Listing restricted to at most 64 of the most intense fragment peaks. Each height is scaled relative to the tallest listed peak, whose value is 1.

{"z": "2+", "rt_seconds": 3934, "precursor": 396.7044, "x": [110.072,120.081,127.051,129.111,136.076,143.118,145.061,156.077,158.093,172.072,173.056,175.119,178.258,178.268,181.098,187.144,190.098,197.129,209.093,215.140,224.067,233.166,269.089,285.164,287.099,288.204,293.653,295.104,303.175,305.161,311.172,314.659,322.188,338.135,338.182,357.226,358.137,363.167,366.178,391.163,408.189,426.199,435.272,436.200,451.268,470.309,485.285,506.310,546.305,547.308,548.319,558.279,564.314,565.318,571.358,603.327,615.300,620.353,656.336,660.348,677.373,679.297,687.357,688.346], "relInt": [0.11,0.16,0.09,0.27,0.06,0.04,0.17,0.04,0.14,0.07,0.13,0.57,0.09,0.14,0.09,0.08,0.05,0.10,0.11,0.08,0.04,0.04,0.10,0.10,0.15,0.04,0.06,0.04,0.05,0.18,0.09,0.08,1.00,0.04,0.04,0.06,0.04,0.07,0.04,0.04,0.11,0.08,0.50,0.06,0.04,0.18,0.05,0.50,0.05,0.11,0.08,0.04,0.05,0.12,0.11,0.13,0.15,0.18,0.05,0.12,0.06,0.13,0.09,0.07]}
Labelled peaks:
mz,ion
120.081,immonium F
145.061,a2
158.093,y1-NH3
172.072,int(GN)
173.056,b2
175.119,y1
269.089,b3-H2O
287.099,b3
305.161,y2-NH3
322.188,y2
358.137,b4
435.272,y3
506.310,y4
603.327,y5-NH3
620.353,y5
660.348,y6-NH3
677.373,y6
Matches:
#1 DGNALFR [confident, 99%]
Formula: C34H53N11O11
Calculated mass: 791.3926 Da
Share of listed intensity explained: 53%
Termini: one end was not made by the enzyme
Residues the ladder does not order: none

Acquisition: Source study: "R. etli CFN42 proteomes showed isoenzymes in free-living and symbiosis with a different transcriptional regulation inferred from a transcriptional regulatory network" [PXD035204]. Species: Rhizobium etli CFN 42. Sample details: strain: CFN42; material: free-living cells; setting: free-living culture; time: 6 h growth; medium: minimal medium with ammonium chloride and succinate. Digestion was done with trypsin. Instrument: LTQ; fragmentation: HCD.